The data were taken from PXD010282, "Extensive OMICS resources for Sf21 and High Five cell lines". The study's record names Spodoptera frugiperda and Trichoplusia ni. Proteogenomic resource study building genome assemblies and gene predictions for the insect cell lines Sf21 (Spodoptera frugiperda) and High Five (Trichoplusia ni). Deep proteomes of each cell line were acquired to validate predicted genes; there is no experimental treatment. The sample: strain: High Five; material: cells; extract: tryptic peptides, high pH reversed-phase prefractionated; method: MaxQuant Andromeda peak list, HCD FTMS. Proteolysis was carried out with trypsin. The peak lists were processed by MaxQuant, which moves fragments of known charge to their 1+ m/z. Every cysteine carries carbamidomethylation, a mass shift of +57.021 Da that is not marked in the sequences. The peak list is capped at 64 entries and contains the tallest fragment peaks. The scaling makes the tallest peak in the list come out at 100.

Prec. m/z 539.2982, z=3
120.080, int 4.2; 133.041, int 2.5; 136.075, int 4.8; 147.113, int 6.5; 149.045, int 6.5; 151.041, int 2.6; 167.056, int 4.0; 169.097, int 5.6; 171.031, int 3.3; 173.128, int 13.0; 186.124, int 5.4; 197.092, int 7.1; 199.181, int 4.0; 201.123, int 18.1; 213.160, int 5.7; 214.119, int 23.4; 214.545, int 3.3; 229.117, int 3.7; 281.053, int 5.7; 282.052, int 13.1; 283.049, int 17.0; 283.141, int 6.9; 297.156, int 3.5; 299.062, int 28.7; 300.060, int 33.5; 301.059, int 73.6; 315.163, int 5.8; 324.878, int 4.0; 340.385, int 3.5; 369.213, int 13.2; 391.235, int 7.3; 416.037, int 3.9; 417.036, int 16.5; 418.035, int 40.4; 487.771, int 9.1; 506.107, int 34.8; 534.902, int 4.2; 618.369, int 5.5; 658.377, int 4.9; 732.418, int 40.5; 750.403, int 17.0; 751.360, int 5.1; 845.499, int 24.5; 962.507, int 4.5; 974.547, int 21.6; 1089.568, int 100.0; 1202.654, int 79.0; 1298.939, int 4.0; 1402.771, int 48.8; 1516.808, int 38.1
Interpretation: VNSLIDELNARPFK, 99%
Modifications: none
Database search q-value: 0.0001
Measured neutral mass: 1614.873 Da
Peaks accounted for: {"120.080": "immonium F", "147.113": "y1", "173.128": "internal-SL-CO", "186.124": "a2", "197.092": "b2-NH3", "201.123": "internal-SL", "214.119": "b2", "229.117": "internal-ID", "283.141": "b3-H2O", "391.235": "y3", "487.771": "y8++", "618.369": "y5", "658.377": "y11++", "732.418": "y6", "750.403": "y13-NH3++", "845.499": "y7", "974.547": "y8", "1089.568": "y9", "1202.654": "y10", "1402.771": "y12", "1516.808": "y13"}